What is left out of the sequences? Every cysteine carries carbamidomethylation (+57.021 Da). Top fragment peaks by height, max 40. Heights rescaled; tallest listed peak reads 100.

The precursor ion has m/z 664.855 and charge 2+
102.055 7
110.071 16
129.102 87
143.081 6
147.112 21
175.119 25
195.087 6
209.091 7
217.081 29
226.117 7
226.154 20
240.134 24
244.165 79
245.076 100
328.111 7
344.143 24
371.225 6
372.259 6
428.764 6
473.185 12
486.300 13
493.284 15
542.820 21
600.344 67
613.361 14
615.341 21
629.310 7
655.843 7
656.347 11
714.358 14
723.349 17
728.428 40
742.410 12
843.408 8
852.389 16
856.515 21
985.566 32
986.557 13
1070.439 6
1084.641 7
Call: DEVEKIENKPK (confidence 0.99)
Modifications: none | Calculated monoisotopic mass: 1327.6983 Da | Cleavages seen: 9 of 10 | Protein's organism: Mytilus edulis | Measured neutral mass: 1327.695 Da
Peak identities: 147.112 y1, 244.165 y2, 372.259 y3, 486.300 y4, 615.341 y5, 728.428 y6, 856.515 y7, 428.764 y7^2+, 985.566 y8, 493.284 y8^2+, 1084.641 y9, 542.820 y9^2+, 245.076 b2, 344.143 b3, 473.185 b4, 714.358 b6, 843.408 b7, 129.102 y1-18, 226.154 y2-18, 217.081 a2, 655.843 p-18^2+, 656.347 p-17^2+, 371.225 int(EKI), 102.055 Imm-E

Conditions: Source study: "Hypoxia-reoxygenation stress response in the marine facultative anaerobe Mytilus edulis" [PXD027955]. Taxon: Mytilus edulis. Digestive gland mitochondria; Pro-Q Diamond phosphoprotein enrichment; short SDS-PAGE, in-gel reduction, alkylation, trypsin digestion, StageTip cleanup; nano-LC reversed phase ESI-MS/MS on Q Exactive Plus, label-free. Sample details: material: digestive gland mitochondria; extract: phosphoprotein enrichment; treatment: hypoxia-reoxygenation (10 min anoxia, 15 min reoxygenation). The proteins underwent trypsin digestion.